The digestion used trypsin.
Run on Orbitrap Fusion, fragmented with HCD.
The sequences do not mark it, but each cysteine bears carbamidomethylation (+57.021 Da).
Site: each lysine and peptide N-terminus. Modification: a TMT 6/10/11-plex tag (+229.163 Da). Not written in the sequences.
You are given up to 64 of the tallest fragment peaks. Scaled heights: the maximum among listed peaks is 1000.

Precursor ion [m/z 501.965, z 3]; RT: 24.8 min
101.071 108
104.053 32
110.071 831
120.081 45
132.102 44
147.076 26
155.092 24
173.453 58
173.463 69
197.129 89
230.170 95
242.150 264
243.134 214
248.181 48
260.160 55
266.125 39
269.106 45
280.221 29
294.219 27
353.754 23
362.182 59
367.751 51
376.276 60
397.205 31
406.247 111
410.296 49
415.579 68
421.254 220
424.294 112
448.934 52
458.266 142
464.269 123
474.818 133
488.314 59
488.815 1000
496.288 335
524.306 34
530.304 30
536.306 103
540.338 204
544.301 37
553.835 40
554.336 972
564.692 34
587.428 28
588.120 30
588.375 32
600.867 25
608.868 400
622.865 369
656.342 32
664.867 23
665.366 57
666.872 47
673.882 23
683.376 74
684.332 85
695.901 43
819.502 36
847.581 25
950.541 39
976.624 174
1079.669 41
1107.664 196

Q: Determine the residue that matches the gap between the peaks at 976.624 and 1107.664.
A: It works out to 131.040, which fits methionine (M) (residue mass 131.040).

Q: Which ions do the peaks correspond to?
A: 132.10 -> y1, 260.16 -> y2, 587.43 -> b1, 294.22 -> b1 2+, 367.75 -> b2 2+, 847.58 -> b3, 424.29 -> b3 2+, 976.62 -> b4, 488.82 -> b4 2+, 1107.66 -> b5, 554.34 -> b5 2+, 622.87 -> b6 2+, 242.15 -> y2-H2O, 243.13 -> y2-NH3, 1079.67 -> a5, 496.29 -> precursor-NH3 3+, 266.13 -> int HQ, 269.11 -> int MH, 101.07 -> imm. Q, 104.05 -> imm. M, 110.07 -> imm. H, 120.08 -> imm. F, 230.17 -> tag ion

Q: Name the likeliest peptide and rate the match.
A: KFLEMHQL (0.99)

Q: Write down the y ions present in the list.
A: y1 and y2.

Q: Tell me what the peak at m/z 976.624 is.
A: Ion b4 is the peak at m/z 976.624: the first 4 residues (KFLE), charge 1+.

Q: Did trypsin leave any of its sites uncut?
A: 1, namely after K1.

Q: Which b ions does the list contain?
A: b1, b2, b3, b4, b5 and b6.